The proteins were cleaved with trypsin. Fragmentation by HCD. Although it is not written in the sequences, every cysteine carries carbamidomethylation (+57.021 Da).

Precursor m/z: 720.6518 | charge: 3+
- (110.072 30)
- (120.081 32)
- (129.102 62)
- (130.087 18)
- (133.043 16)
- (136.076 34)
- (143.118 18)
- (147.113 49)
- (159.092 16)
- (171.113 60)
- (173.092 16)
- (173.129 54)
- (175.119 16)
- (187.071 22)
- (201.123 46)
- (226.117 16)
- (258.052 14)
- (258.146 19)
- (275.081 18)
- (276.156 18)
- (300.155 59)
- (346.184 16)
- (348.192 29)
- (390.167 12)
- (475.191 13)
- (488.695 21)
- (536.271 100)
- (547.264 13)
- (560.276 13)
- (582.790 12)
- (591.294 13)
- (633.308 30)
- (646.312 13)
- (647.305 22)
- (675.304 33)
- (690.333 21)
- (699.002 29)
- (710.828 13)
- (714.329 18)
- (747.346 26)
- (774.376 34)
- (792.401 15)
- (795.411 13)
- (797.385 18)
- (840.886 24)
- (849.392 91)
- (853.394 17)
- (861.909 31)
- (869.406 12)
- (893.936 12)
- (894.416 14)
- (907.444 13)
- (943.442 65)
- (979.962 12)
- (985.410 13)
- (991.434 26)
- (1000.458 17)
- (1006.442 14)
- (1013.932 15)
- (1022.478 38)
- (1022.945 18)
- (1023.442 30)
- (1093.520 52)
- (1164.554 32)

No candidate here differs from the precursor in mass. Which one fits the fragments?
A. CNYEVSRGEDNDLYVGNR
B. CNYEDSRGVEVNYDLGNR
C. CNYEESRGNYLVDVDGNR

Choose C, CNYEESRGNYLVDVDGNR.

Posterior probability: 99%
Explained peaks: a1 (133.043), imm. Y (136.076), y1 (175.119), b2-NH3 (258.052), b2 (275.081), y3 (346.184), y5 (560.276), y10++ (582.790), y6 (675.304), y7 (774.376), y14++ (797.385), y15-NH3++ (853.394), y15++ (861.909), y16++ (943.442), y17++ (1000.458), y10 (1164.554)